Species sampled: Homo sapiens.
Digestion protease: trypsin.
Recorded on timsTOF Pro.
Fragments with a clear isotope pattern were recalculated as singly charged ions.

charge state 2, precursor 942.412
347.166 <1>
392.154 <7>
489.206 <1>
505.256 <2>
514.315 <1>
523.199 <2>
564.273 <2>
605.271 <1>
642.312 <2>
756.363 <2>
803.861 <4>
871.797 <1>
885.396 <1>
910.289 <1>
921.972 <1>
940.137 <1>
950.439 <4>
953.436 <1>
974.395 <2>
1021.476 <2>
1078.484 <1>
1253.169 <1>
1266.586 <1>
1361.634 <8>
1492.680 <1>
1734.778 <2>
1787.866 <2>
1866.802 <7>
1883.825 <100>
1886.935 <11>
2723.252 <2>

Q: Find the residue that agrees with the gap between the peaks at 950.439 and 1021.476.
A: The residue matching the gap of 71.037 is alanine (A), residue mass 71.037.

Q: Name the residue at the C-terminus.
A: Residue: arginine (R).

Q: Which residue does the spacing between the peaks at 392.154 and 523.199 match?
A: Gap 131.045: methionine (M), residue mass 131.040.

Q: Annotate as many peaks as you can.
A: 505.256 y4 | 642.312 y5 +H | 756.363 y6 +N | 950.439 y8 +GH | 1021.476 y9 +A | 1078.484 y10 +G | 1361.634 y12 +PW | 1492.680 y13 +M | 803.861 y14^2+ +N | 885.396 y15^2+ +Y | 392.154 b3 +NYN | 523.199 b4 +M | 974.395 b9-NH3 | 1883.825 precursor

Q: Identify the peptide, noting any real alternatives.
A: NYNMPWGAGHNHC[+57.0215]LGR
Estimated probability: 0.99

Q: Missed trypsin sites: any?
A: Zero missed sites.

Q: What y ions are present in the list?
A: y4, y5, y6, y8, y9, y10, y12, y13, y14 and y15.

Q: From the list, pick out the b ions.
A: b3 and b4.